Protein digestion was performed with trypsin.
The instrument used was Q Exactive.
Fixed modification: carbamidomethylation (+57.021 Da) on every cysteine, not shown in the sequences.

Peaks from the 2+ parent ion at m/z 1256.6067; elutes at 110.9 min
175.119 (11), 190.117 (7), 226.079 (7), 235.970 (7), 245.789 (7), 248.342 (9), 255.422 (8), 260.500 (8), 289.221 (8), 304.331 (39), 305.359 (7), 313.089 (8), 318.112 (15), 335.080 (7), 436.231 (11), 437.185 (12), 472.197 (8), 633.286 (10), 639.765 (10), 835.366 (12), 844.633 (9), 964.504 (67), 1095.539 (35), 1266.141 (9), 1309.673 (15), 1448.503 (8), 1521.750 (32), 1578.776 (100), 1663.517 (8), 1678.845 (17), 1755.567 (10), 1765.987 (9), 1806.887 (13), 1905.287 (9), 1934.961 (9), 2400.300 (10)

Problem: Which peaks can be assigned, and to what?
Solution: [(175.119, "y1 +R"), (436.231, "y3 +NF"), (964.504, "y8"), (1095.539, "y9 +M"), (1309.673, "y11 +TL"), (1521.750, "y13 +PD"), (1578.776, "y14 +G"), (1806.887, "y16 +EV"), (1934.961, "y17 +Q"), (318.112, "b3 +AMD"), (835.366, "b7")]

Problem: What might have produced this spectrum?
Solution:
#1 AMDFLQEVGPDTLMPNFAVNFR (0.99)

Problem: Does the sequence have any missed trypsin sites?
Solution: No, none.